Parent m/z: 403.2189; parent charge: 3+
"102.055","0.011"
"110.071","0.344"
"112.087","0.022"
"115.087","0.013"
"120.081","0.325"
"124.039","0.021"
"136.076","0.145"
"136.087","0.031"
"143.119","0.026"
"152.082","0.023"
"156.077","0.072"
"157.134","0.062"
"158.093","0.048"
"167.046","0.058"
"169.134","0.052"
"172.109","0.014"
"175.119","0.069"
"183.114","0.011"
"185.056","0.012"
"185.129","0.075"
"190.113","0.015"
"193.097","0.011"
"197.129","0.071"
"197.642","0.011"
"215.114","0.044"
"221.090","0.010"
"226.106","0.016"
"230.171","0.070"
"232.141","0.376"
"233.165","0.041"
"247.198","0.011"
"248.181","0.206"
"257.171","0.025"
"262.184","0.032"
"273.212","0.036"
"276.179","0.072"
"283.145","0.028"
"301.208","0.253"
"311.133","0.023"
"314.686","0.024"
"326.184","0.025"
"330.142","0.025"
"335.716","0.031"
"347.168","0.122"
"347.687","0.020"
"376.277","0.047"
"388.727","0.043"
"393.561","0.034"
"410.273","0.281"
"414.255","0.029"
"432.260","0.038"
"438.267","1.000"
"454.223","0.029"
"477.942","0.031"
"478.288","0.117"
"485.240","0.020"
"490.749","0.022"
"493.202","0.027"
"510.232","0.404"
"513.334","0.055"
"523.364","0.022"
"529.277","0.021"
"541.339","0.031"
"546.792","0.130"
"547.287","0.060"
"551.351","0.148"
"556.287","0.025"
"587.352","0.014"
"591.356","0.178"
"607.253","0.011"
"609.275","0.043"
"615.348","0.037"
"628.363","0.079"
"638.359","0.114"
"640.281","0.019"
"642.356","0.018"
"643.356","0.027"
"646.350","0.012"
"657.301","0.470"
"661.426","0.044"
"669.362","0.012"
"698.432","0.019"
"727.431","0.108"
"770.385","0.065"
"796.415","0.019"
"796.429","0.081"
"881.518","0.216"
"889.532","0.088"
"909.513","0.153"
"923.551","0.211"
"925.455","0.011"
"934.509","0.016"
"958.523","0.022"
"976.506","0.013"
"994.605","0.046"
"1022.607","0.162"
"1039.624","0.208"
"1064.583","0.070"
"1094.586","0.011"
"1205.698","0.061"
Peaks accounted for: 175.12 y1; 232.14 y2; 347.17 y3; 510.23 y4; 657.30 y5; 770.39 y6; 454.22 y7(2+); 301.21 b1; 438.27 b2; 551.35 b3; 276.18 b3(2+); 976.51 b6; 158.09 y1-NH3; 215.11 y2-NH3; 330.14 y3-NH3; 493.20 y4-NH3; 273.21 a1; 410.27 a2; 110.07 imm. H; 112.09 imm. R-NH3; 120.08 imm. F; 136.08 imm. Y; 230.17 cleaved tag
Match: [TMT6plex]-AHLFYDGR
Probability correct: 99%
Next best: -
Mods: a TMT 6/10/11-plex tag on the N-terminus | Calculated mass: 1206.6348 Da | Share of listed intensity explained: 53% | Backbone bonds with an ion: 7 of 7 | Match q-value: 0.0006

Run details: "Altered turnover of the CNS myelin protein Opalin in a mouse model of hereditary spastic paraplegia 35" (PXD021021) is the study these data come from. Sample: Mus musculus. Recorded for this sample: material: brain myelin; mixed conditions: wild type and FA2H knockout at 6, 13 and 17 months. The protease here was trypsin. Instrument of acquisition: LTQ Orbitrap Velos. Fragment m/z values are singly charged equivalents where a charge could be assigned, and as recorded otherwise.